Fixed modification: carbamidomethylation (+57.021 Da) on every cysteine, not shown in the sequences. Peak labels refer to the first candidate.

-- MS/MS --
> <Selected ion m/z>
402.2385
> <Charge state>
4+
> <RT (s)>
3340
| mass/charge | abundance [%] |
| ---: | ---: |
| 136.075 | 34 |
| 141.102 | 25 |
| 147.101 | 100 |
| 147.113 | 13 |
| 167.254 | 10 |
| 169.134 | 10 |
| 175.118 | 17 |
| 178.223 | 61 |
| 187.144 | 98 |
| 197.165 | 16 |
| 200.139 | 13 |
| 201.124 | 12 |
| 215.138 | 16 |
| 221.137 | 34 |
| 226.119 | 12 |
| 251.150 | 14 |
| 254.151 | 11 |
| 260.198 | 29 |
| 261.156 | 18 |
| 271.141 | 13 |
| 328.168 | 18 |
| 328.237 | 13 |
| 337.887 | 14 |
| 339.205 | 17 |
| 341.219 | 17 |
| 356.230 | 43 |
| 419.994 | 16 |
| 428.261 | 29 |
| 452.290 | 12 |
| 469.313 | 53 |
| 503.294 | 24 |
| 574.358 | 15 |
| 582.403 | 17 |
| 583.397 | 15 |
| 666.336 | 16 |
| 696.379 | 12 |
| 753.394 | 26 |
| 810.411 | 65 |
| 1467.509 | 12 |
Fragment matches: 136.075 = imm. Y, 147.113 = y1, 226.119 = b2-17, 261.156 = y2, 328.237 = a3, 339.205 = b3-17, 341.219 = internal NIL, 356.230 = b3, 452.290 = b4-17, 469.313 = b4, 503.294 = y3, 582.403 = b5, 753.394 = y5, 810.411 = y6
Sequence: KNILLTIGSYK[+114.0429]NK, probability 0.99
Mods: a diglycine remnant of ubiquitin on K11
Chemical formula: C72H124N20O21
Theoretical neutral mass: 1604.9250 Da
Precursor error: -0.1 ppm
Explained intensity: 37%
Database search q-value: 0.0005
Neutral mass: 1604.925 Da

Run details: The sample under study is from Homo sapiens. Recorded for this sample: strain: HEK293T; material: cells; genotype: mysterin wild type overexpression; extract: K-ε-GG ubiquitin remnant peptide enrichment. Protein cleavage by trypsin. Run on Orbitrap Fusion Lumos, fragmented with HCD.